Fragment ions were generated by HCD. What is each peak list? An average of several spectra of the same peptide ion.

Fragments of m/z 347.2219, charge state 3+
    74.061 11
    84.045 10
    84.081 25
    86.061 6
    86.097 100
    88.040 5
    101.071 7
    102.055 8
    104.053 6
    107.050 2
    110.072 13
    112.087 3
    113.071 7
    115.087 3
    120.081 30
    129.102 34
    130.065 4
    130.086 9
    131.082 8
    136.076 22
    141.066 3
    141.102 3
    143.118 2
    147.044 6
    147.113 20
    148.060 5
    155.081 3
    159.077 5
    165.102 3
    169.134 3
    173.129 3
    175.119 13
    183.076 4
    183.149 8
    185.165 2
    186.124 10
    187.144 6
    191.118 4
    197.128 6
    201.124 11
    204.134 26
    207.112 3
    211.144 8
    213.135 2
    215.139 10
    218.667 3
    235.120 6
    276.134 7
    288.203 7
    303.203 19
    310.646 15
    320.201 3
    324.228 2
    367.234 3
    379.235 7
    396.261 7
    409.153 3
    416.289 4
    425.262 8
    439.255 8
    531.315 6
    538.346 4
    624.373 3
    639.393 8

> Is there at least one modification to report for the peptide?
Modifications to report: none.

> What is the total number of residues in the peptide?
A total of 10 residues.

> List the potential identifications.
GKPLLDIVGK
ID confidence: almost certain, 99%

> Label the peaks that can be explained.
y1^2+ 74.061
Imm-K-NH3 84.081
Imm-L/I 86.097
Imm-D 88.040
y1-H2O 129.102
y1-NH3 130.086
y1 147.113
b2 186.124
y2 204.134
y3 303.203
PLL internal 324.228
b4 396.261
y4 416.289
PLLD internal 439.255
y5 531.315
b6 624.373

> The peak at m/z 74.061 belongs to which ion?
m/z 74.061 is identified as y1^2+, representing the last residue (K), charge 2+.

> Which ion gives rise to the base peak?
Ion: Imm-L/I. m/z: 86.097. Corresponds to the immonium ion of leucine or isoleucine.

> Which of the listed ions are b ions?
b2, b4 and b6.